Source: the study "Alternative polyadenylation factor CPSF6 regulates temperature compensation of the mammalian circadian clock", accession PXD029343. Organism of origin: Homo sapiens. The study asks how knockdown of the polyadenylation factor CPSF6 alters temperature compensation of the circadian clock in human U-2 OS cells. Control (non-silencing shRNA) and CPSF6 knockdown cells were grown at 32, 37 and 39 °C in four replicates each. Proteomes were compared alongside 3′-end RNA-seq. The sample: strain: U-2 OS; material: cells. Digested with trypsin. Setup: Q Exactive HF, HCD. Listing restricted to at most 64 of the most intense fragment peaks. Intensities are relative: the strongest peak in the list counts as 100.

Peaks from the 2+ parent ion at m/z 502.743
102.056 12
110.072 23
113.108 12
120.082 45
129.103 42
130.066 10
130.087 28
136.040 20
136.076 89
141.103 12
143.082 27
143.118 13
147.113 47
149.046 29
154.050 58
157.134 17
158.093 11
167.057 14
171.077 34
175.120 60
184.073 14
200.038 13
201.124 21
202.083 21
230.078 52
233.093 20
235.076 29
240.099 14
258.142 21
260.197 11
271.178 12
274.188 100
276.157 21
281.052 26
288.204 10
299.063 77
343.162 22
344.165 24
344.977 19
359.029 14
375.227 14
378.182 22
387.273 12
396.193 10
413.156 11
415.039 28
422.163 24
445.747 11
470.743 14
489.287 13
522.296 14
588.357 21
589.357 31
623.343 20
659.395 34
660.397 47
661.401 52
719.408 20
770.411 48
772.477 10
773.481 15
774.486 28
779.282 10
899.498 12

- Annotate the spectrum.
  y1 +K 147.113, y2 +E 276.157, y3 +V 375.227, y4 +F 522.296, y5 +T 623.343, y6 +F 770.411, b2 +SM[Oxidation] 235.076, y1-H2O 129.103, y1-NH3 130.087, b2-CH4SO 171.077, prec-CH4SO²⁺ 470.743, imm(E) 102.056, imm(F) 120.082

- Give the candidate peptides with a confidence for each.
  SM[Oxidation]FTFVEK
Est. probability: 99%

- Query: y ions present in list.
  y1, y2, y3, y4, y5 and y6.